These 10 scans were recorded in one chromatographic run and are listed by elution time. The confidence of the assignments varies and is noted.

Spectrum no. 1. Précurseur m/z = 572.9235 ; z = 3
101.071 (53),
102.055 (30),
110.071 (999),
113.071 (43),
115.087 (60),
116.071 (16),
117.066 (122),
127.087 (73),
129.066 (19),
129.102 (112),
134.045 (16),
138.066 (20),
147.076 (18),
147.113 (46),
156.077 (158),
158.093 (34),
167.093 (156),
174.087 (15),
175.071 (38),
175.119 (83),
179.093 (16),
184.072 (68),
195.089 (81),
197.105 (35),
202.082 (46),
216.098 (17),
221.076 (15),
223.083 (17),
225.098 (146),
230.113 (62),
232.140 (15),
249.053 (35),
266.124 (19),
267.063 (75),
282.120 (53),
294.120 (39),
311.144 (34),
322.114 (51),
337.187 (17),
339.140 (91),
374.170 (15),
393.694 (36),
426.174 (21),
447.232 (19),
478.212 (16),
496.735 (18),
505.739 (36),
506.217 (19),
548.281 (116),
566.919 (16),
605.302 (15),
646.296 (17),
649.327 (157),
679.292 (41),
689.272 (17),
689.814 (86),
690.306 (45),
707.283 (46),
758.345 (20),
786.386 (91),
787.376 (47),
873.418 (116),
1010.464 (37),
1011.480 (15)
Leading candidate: (+57.02)-SGHSGSHHSHTTSQGR
Posterior probability: 70%
Alternative assignments: none in contention
Fragment matches: 101.071 is Imm-Q, 110.071 is Imm-H, 117.066 is a1, 158.093 is y1-NH3, 167.093 is internal GH-CO, 174.087 is a2, 175.119 is y1, 184.072 is b2-H2O, 195.089 is internal GH, 197.105 is internal HS-CO, 202.082 is b2, 216.098 is internal SQ, 225.098 is internal HS, 232.140 is y2, 282.120 is internal GHS, 311.144 is a3, 339.140 is b3, 374.170 is internal TSQG, 393.694 is y7++, 426.174 is b4, 447.232 is y4, 496.735 is y9-H2O++, 505.739 is y9++, 548.281 is y5, 566.919 is p-H2O+++, 646.296 is y12++, 649.327 is y6, 679.292 is b13++, 689.272 is b7-H2O, 689.814 is y13++, 707.283 is b7, 758.345 is y14++, 786.386 is y7, 873.418 is y8

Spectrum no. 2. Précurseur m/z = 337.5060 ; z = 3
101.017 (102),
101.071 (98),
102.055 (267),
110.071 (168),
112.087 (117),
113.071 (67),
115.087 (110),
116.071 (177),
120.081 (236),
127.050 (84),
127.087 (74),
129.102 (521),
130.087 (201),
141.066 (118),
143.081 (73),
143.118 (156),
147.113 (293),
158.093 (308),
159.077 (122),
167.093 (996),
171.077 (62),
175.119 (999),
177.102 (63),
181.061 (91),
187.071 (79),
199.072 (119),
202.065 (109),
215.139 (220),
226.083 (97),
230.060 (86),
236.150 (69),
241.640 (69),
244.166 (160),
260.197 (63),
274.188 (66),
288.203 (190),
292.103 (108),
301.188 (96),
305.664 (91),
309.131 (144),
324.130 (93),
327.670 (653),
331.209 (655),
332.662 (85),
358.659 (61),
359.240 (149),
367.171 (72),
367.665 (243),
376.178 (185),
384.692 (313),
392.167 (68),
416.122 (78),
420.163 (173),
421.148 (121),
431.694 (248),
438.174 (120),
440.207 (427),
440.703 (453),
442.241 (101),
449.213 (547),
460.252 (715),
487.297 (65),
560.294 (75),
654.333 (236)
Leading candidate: IENH(+57.02)EGVR
Posterior probability: 75%
Alternative assignments: none in contention
Fragment matches: 102.055 is Imm-E, 110.071 is Imm-H, 112.087 is Imm-R-NH3, 158.093 is y1-NH3, 159.077 is internal EG-CO, 175.119 is y1, 187.071 is internal EG, 215.139 is a2, 274.188 is y2, 309.131 is internal NH(+57.02), 324.130 is internal H(+57.02)E, 327.670 is y5++, 331.209 is y3, 376.178 is y6-NH3++, 384.692 is y6++, 420.163 is internal ENH(+57.02)-H2O, 438.174 is internal ENH(+57.02), 440.207 is y7-H2O++, 440.703 is y7-NH3++, 442.241 is y4-H2O, 449.213 is y7++, 460.252 is y4, 654.333 is y5

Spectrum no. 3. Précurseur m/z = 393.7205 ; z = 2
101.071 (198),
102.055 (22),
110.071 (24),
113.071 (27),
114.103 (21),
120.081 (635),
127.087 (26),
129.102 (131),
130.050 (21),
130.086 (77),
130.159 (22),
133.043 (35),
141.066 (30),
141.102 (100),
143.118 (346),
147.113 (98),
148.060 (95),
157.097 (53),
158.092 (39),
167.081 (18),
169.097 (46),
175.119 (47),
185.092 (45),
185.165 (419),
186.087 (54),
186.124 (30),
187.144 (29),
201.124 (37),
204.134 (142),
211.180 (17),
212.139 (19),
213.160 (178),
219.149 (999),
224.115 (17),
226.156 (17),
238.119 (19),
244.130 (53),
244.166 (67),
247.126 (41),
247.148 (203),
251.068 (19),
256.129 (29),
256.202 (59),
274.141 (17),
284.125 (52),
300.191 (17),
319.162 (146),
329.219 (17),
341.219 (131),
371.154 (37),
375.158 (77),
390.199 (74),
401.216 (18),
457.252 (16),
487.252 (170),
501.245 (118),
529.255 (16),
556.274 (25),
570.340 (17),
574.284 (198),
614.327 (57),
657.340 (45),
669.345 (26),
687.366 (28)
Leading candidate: VLSPAD(+57.02)K
Posterior probability: 75%
Alternative assignments: none in contention
Fragment matches: 129.102 is y1-H2O, 130.086 is y1-NH3, 147.113 is y1, 185.165 is a2, 213.160 is b2, 238.119 is internal SPA-H2O, 244.130 is y4++, 256.129 is internal SPA, 300.191 is b3, 319.162 is y2, 390.199 is y3, 487.252 is y4, 556.274 is y5-H2O, 574.284 is y5, 687.366 is y6

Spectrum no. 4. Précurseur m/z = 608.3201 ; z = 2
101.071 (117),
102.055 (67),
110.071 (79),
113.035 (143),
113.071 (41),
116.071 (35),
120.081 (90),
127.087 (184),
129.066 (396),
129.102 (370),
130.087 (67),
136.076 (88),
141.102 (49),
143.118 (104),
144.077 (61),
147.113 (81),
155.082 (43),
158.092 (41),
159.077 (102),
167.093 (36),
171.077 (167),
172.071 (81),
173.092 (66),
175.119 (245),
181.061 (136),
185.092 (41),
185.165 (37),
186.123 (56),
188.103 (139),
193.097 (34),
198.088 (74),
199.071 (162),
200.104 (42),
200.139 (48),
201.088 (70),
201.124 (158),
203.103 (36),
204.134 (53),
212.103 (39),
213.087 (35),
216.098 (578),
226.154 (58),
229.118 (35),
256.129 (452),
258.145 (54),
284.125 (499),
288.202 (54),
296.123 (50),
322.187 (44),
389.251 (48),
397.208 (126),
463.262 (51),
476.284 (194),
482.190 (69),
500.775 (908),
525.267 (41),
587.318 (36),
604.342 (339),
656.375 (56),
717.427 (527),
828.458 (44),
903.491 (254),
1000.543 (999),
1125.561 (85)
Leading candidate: TNPE(+57.02)IQSTLR
Posterior probability: 90%
Alternative assignments: none in contention
Fragment matches: 101.071 is Imm-Q, 158.092 is y1-NH3, 175.119 is y1, 188.103 is a2, 198.088 is b2-H2O, 199.071 is b2-NH3, 212.103 is internal NP, 216.098 is b2, 256.129 is internal PE(+57.02)-CO, 284.125 is internal PE(+57.02), 288.202 is y2, 296.123 is b3-NH3, 389.251 is y3, 397.208 is internal PE(+57.02)I, 476.284 is y4, 482.190 is b4-NH3, 500.775 is y8++, 525.267 is internal PE(+57.02)IQ, 587.318 is y5-NH3, 604.342 is y5, 717.427 is y6, 903.491 is y7, 1000.543 is y8

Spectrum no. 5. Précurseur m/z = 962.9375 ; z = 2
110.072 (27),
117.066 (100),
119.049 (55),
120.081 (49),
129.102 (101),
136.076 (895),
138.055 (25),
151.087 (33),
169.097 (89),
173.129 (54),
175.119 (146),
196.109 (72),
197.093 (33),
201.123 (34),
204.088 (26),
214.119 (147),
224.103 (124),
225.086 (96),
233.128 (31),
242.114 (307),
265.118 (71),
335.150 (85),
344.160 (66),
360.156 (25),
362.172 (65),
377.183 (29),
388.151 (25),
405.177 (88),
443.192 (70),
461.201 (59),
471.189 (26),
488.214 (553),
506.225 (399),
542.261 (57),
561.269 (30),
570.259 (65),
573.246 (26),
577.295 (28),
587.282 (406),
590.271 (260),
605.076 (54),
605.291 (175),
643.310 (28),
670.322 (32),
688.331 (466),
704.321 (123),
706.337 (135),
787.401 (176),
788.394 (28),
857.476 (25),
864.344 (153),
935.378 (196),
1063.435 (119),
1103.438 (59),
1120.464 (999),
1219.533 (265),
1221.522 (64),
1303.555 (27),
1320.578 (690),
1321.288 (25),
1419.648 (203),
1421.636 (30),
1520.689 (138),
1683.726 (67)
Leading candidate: (+57.02)-SPYTVTVGQAC(+57.02)NPSAC(+57.02)R
Posterior probability: 75%
Alternative assignments: none in contention
Fragment matches: 117.066 is a1, 136.076 is Imm-Y, 173.129 is internal TV-CO, 175.119 is y1, 201.123 is internal TV, 214.119 is a2, 224.103 is b2-H2O, 242.114 is b2, 265.118 is internal YT, 335.150 is y2, 344.160 is internal PYT-H2O, 362.172 is internal PYT, 377.183 is a3, 405.177 is b3, 488.214 is b4-H2O, 506.225 is b4, 573.246 is y5-NH3, 577.295 is a5, 587.282 is b5-H2O, 590.271 is y5, 605.291 is b5, 688.331 is b6-H2O, 704.321 is y6, 706.337 is b6, 787.401 is b7-H2O, 864.344 is y7, 935.378 is y8, 1063.435 is y9, 1103.438 is y10-NH3, 1120.464 is y10, 1219.533 is y11, 1303.555 is y12-NH3, 1320.578 is y12, 1419.648 is y13, 1520.689 is y14

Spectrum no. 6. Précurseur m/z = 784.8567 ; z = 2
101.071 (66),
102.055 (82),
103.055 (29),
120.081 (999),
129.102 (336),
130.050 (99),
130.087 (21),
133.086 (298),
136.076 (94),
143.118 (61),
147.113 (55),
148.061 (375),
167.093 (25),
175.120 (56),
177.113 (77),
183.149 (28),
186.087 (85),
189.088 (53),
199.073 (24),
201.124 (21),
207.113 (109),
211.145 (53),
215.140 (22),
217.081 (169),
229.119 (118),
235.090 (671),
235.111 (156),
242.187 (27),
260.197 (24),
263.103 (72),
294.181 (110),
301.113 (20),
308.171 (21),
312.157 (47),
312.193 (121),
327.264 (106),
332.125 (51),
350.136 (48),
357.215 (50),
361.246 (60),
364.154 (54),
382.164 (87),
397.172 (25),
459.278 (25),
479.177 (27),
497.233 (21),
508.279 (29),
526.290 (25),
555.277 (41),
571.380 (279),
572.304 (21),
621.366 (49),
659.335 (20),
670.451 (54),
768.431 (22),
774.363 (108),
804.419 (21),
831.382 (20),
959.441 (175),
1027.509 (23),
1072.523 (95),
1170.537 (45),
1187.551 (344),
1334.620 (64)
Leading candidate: KLDTNSDGQLDFSE
Posterior probability: 99%
Alternative assignments: none in contention
Fragment matches: 101.071 is Imm-Q, 102.055 is Imm-E, 120.081 is Imm-F, 130.050 is y1-H2O, 148.061 is y1, 186.087 is internal GQ, 201.124 is internal LD-CO, 217.081 is y2-H2O, 229.119 is internal LD, 235.090 is y2, 242.187 is b2, 263.103 is internal DF, 301.113 is internal DGQ, 332.125 is internal DFS-H2O, 350.136 is internal DFS, 357.215 is b3, 364.154 is y3-H2O, 382.164 is y3, 479.177 is y4-H2O, 555.277 is b5-NH3, 572.304 is b5, 659.335 is b6, 774.363 is b7, 831.382 is b8, 959.441 is b9, 1072.523 is b10, 1170.537 is b11-NH3, 1187.551 is b11, 1334.620 is b12

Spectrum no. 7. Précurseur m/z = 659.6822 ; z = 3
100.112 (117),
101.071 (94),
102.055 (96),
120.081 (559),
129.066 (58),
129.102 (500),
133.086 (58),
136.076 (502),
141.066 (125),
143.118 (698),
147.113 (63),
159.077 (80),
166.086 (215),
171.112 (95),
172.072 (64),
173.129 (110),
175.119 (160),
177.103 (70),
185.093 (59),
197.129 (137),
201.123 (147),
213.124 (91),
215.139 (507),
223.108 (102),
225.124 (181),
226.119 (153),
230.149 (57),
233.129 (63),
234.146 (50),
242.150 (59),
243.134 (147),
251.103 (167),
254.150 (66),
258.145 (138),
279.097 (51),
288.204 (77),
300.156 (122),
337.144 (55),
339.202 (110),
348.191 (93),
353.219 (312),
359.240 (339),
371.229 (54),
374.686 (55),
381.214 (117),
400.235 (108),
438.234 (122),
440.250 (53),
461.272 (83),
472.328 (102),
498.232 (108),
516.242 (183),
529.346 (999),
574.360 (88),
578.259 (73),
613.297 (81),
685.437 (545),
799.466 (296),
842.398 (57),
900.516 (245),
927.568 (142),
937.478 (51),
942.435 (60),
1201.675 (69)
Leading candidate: (+57.02)-LSGSNPYTTVTPQIINSK
Posterior probability: 70%
Alternative assignments: none in contention
Fragment matches: 101.071 is Imm-Q, 129.102 is y1-H2O, 136.076 is Imm-Y, 143.118 is a1, 147.113 is y1, 166.086 is y3-NH3++, 171.112 is b1, 230.149 is a2, 234.146 is y2, 258.145 is b2, 339.202 is internal PQI, 348.191 is y3, 400.235 is y7++, 440.250 is internal TPQI, 461.272 is y4, 498.232 is b5-H2O, 516.242 is b5, 574.360 is y5, 613.297 is b6, 799.466 is y7, 900.516 is y8, 1201.675 is y11

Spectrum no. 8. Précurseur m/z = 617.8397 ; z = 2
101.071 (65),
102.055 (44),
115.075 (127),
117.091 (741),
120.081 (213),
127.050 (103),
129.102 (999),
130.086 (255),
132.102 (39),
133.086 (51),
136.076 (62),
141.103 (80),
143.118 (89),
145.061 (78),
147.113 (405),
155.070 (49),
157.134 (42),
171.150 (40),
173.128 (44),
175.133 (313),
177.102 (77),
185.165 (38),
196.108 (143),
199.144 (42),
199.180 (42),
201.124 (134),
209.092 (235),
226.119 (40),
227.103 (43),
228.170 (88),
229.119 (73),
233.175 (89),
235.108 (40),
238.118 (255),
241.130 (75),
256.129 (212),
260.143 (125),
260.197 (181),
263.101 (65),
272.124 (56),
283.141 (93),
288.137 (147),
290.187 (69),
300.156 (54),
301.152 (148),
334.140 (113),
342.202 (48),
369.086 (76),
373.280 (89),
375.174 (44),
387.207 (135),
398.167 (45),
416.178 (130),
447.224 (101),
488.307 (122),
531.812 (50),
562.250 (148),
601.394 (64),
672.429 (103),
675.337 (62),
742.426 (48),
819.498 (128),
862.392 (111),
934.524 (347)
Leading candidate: (+57.02)-DKDFAIDIIK
Posterior probability: 90%
Alternative assignments: none in contention
Fragment matches: 120.081 is Imm-F, 129.102 is y1-H2O, 130.086 is y1-NH3, 145.061 is a1, 147.113 is y1, 260.197 is y2, 283.141 is b2-H2O, 300.156 is internal AID, 301.152 is b2, 334.140 is internal DFA, 342.202 is internal IDI, 373.280 is y3, 398.167 is b3-H2O, 416.178 is b3, 447.224 is internal DFAI, 488.307 is y4, 531.812 is y9++, 601.394 is y5, 672.429 is y6, 819.498 is y7, 862.392 is b7, 934.524 is y8

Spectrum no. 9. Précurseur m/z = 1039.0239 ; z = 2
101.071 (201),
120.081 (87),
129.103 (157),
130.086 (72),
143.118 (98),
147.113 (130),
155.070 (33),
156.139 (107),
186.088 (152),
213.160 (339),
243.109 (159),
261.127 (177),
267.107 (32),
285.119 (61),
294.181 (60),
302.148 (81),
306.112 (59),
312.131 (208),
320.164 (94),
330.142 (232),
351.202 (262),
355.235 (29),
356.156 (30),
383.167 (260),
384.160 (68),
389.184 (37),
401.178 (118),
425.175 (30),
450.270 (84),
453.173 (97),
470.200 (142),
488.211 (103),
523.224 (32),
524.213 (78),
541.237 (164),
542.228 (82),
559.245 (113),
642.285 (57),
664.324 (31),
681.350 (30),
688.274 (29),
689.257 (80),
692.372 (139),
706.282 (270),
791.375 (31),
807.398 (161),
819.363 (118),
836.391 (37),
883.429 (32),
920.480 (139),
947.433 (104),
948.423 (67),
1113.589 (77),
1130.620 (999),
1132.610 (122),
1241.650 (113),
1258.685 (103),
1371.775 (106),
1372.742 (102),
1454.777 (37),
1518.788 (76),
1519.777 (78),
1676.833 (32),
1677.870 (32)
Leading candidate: (+57.02)-AGGSASAM(+15.99)LQPLLDNQVGFK
Posterior probability: 65%
Alternative assignments: none in contention
Fragment matches: 101.071 is a1, 120.081 is Imm-F, 129.103 is y1-H2O, 130.086 is y1-NH3, 147.113 is y1, 186.088 is b2, 243.109 is b3, 261.127 is internal M(+15.99)L, 294.181 is y2, 302.148 is a4, 306.112 is internal SAM(+15.99), 312.131 is b4-H2O, 330.142 is b4, 351.202 is y3, 383.167 is b5-H2O, 389.184 is internal M(+15.99)LQ, 401.178 is b5, 450.270 is y4, 470.200 is b6-H2O, 488.211 is b6, 541.237 is b7-H2O, 559.245 is b7, 642.285 is b8-CH4SO, 688.274 is b8-H2O, 692.372 is y6, 706.282 is b8, 791.375 is a9, 807.398 is y7, 819.363 is b9, 883.429 is b10-CH4SO, 920.480 is y8, 947.433 is b10, 1113.589 is y10-NH3, 1130.620 is y10, 1241.650 is y11-NH3, 1258.685 is y11, 1371.775 is y12, 1518.788 is y13

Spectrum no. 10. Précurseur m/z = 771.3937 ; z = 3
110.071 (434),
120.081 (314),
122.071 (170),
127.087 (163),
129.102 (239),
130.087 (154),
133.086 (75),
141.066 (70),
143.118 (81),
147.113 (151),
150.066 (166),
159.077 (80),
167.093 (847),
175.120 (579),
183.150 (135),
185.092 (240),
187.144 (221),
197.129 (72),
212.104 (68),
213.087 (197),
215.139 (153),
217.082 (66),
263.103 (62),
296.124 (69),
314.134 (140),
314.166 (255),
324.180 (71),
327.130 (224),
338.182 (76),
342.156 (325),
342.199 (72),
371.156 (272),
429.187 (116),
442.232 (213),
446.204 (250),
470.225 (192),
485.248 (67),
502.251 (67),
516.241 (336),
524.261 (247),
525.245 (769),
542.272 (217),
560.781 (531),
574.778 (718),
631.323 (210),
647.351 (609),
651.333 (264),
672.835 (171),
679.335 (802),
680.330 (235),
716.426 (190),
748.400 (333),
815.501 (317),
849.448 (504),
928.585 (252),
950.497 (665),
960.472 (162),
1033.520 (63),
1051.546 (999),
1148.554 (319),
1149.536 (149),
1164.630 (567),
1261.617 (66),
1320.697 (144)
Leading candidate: (+57.02)-HFSIHPDTGVITTTTPFLDR
Posterior probability: 55%
Alternative assignments: H(+57.02)FSIHPDTGVITTTTPFLDR (15%)
Fragment matches (first sequence): 110.071 is Imm-H, 120.081 is Imm-F, 141.066 is internal TG-H2O, 159.077 is internal TG, 167.093 is a1, 175.120 is y1, 185.092 is internal PD-CO, 187.144 is internal IT-CO, 197.129 is internal IT-H2O, 213.087 is internal PD, 215.139 is internal IT, 217.082 is internal DT, 296.124 is internal PDT-H2O, 314.134 is internal PDT, 314.166 is a2, 324.180 is y5++, 338.182 is internal SIH, 342.156 is b2, 371.156 is internal PDTG, 429.187 is b3, 446.204 is b7++, 470.225 is internal PDTGV, 485.248 is internal FSIH, 516.241 is b9-H2O++, 524.261 is b4-H2O, 525.245 is b9++, 542.272 is b4, 574.778 is b10++, 631.323 is b11++, 647.351 is y5, 651.333 is a5, 672.835 is b12-H2O++, 679.335 is b5, 748.400 is y6, 849.448 is y7, 950.497 is y8, 1033.520 is y9-H2O, 1051.546 is y9, 1148.554 is b10, 1164.630 is y10, 1261.617 is b11

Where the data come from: Taxonomy: Homo sapiens. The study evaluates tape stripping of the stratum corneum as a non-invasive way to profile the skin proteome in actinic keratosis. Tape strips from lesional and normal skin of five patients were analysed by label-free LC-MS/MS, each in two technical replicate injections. Tape-stripped stratum corneum; RapiGest extraction with sonication and heating, TCEP reduction, iodoacetamide alkylation, trypsin digestion, Oasis HLB desalting; label-free LC-MS/MS on Q Exactive. Sample details: material: skin stratum corneum (tape strip); clinical group: actinic keratosis lesion. Digest: trypsin. MS instrument: Q Exactive | fragmentation: HCD.